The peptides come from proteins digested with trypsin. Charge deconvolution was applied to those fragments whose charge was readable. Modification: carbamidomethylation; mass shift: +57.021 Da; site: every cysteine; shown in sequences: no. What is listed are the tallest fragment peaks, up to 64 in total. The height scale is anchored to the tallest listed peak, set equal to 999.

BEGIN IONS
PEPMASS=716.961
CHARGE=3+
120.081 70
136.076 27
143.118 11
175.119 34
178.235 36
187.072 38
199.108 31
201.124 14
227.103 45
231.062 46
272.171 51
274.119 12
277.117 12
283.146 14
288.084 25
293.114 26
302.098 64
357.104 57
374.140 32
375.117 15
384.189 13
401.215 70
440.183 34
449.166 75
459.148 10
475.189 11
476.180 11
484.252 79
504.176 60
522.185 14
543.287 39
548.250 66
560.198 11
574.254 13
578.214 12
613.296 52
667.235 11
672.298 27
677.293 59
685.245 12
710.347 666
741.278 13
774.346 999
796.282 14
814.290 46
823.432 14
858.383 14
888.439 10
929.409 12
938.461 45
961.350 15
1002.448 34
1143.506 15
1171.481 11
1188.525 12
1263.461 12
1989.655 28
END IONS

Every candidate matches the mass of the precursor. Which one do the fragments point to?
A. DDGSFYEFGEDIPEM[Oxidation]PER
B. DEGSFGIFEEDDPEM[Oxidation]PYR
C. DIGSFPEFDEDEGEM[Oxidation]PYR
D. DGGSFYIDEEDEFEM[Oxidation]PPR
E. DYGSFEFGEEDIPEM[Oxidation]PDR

DDGSFYEFGEDIPEM[Oxidation]PER, listed as A. Matched b and y ion counts: 14 for A, 2 for B, 1 for C, 2 for D and 1 for E.

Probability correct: 99%
Marked peaks: 120.081 Imm-F, 136.076 Imm-Y, 175.119 y1, 187.072 internal GE, 199.108 internal PE-CO, 227.103 internal PE, 231.062 b2, 277.117 internal EF, 288.084 b3, 293.114 internal YE, 302.098 internal GED, 357.104 b4-H2O, 374.140 internal PEM[Oxidation], 375.117 b4, 384.189 y3-NH3, 401.215 y3, 440.183 internal FYE, 449.166 internal FGED, 484.252 y4-CH4SO, 504.176 b5-H2O, 522.185 b5, 548.250 y4, 613.296 y5-CH4SO, 667.235 b6-H2O, 677.293 y5, 685.245 b6, 710.347 y6-CH4SO, 774.346 y6, 796.282 b7-H2O, 814.290 b7, 823.432 y7-CH4SO, 938.461 y8-CH4SO, 961.350 b8, 1002.448 y8, 1171.481 y10-NH3, 1188.525 y10